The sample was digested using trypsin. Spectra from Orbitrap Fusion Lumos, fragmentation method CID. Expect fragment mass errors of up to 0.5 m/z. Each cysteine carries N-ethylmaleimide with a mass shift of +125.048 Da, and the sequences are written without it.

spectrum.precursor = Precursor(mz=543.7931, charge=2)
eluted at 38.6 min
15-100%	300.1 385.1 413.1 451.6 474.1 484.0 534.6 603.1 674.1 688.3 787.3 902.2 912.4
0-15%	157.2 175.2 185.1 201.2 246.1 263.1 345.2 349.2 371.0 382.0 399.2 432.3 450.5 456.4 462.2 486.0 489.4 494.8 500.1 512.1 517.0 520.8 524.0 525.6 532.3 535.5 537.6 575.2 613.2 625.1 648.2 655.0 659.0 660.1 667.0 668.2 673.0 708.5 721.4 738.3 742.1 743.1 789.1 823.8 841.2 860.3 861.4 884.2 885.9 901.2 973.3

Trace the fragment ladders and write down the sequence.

The 2+ precursor ion, m/z 543.7931, has neutral mass 1085.572 Da.

y ions read from the C-terminal end; the starting point is water plus a proton (19.018):
y2 246.1: +227.1 = a gap, perhaps A + R, or K/Q + V, or L/I + N
y3 345.2: +99.1 = V
y4 474.1: +128.9 = E
y5 603.1: +129.0 = E
y6 674.1: +71.0 = A
y7 787.3: +113.2 = L/I
y8 902.2: +114.9 = D
y9 973.3: +71.1 = A
Mass difference, last y ion to MH+: 113.3 = L/I

The b ladder begins at 1.007 (a proton) and is read from the N-terminus:
b2 185.1: +184.1 = a gap, perhaps A + L/I, or P + S
b3 300.1: +115.0 = D
b4 413.1: +113.0 = L/I
b5 484.0: +70.9 = A
b6 613.2: +129.2 = E
b7 742.1: +128.9 = E
b8 841.2: +99.1 = V
b9 912.4: +71.2 = A
From the last b ion to the whole peptide (MH+, less water): 156.2 = R

Assigned peptide LADIAEEVAR, theoretical mass 1085.572 Da. These steps cannot tell L from I.

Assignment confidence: very strong, 99%
Fragment matches: 185.1 [b2]; 246.1 [y2]; 300.1 [b3]; 345.2 [y3]; 385.1 [a4 or y7-H2O++]; 413.1 [b4]; 451.6 [y8++]; 474.1 [y4]; 484.0 [b5]; 534.6 [p-H2O++]; 603.1 [y5]; 613.2 [b6]; 674.1 [y6]; 742.1 [b7]; 743.1 [b7 iso1]; 787.3 [y7]; 841.2 [b8]; 902.2 [y8]; 912.4 [b9]; 973.3 [y9]